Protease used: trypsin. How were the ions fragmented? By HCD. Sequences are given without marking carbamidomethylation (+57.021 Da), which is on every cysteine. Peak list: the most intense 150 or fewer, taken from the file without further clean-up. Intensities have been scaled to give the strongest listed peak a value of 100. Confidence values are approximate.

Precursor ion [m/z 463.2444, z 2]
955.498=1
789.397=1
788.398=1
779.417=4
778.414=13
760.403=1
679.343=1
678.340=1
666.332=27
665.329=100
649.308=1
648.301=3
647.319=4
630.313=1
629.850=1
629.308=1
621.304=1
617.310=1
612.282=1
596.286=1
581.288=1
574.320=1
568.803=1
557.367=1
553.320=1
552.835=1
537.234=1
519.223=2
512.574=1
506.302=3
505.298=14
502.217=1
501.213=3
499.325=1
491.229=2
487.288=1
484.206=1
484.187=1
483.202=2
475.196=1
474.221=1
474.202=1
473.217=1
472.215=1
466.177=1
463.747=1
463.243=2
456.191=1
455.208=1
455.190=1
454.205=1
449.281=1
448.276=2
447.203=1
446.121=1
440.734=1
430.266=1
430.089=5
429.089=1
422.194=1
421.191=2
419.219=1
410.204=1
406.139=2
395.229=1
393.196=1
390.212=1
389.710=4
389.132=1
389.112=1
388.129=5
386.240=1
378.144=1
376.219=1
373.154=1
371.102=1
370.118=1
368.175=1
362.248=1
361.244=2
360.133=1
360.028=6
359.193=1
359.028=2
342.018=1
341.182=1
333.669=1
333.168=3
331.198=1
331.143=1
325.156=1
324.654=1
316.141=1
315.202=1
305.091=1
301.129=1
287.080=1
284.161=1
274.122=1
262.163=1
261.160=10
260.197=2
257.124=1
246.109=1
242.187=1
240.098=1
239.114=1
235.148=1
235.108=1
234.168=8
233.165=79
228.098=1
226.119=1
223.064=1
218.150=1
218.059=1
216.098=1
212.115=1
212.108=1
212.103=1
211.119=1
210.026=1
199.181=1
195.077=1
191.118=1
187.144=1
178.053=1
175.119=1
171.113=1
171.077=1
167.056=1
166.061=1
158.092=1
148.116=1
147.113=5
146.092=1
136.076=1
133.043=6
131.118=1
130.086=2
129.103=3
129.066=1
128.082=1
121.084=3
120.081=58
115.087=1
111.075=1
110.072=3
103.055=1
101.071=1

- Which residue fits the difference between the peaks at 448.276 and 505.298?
  Gap of 57.022 observed, consistent with residue mass 57.021 for glycine (G).

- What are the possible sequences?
  FICGSTLK (prob. 99%)

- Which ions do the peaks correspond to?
  147.113 y1+; 260.197 y2+; 361.244 y3+; 448.276 y4+; 505.298 y5+; 665.329 y6+; 333.168 y6++; 778.414 y7+; 389.710 y7++; 261.160 b2+; 421.191 b3+; 129.103 y1-H2O+; 130.086 y1-NH3+; 242.187 y2-H2O+; 430.266 y4-H2O+; 487.288 y5-H2O+; 647.319 y6-H2O+; 648.301 y6-NH3+; 324.654 y6-NH3++; 760.403 y7-H2O+; 233.165 a2+; 393.196 a3+; 463.243 precursor++; 218.059 CG internal; 228.098 GST-H2O internal; 246.109 GST internal; 274.122 IC internal; 287.080 CGS-H2O internal; 305.091 CGS internal; 331.143 ICG internal; 359.193 GSTL internal; 406.139 CGST internal; 120.081 immonium F; 133.043 immonium C(cam); 121.084 immonium F iso1; 148.116 y1+ iso1; 234.168 a2+ iso1; 262.163 b2+ iso1; 325.156 y6-NH3++ iso1; 333.669 y6++ iso1; 362.248 y3+ iso1; 390.212 y7++ iso1; 422.194 b3+ iso1; 449.281 y4+ iso1; 463.747 precursor++ iso1; 506.302 y5+ iso1; 649.308 y6-NH3+ iso1; 666.332 y6+ iso1; 779.417 y7+ iso1

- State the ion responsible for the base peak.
  The peak at m/z 665.329 is the ion y6+, which here means the last 6 residues (CGSTLK), charge 1+.

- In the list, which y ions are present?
  y1, y2, y3, y4, y5, y6 and y7.

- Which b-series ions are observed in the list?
  b2 and b3.